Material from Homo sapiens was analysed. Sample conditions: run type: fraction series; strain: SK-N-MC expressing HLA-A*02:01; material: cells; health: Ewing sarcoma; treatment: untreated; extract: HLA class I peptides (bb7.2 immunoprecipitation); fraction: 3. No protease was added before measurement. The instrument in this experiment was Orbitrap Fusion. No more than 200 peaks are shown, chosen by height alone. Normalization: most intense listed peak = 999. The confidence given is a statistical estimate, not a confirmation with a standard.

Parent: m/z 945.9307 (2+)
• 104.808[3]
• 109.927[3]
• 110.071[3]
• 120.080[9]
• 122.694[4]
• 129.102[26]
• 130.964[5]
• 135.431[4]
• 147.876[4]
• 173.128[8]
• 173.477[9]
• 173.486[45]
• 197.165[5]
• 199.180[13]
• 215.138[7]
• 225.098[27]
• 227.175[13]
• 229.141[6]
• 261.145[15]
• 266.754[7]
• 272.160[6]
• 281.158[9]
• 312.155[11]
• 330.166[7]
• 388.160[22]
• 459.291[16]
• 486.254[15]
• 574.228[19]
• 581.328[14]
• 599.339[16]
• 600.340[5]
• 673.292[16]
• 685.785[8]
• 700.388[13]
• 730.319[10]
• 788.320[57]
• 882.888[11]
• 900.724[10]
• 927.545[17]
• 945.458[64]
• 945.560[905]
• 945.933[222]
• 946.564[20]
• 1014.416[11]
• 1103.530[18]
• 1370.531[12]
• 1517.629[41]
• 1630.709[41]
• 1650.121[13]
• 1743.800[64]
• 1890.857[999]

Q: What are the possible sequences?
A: SHYADVDPENQNFLLE - very high

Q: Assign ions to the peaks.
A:
- imm(H), 110.071
- imm(F), 120.080
- b2, 225.098
- y2, 261.145
- int VDP, 312.155
- b3, 388.160
- b5, 574.228
- b6, 673.292
- b12^2+, 685.785
- int PENQNF, 730.319
- b7, 788.320
- p^2+, 945.933
- b9, 1014.416
- y9, 1103.530
- b13, 1517.629
- b14, 1630.709
- b15, 1743.800
- p, 1890.857

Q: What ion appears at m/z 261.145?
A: You are looking at y2 at m/z 261.145, which corresponds to the last 2 residues (LE), charge 1+.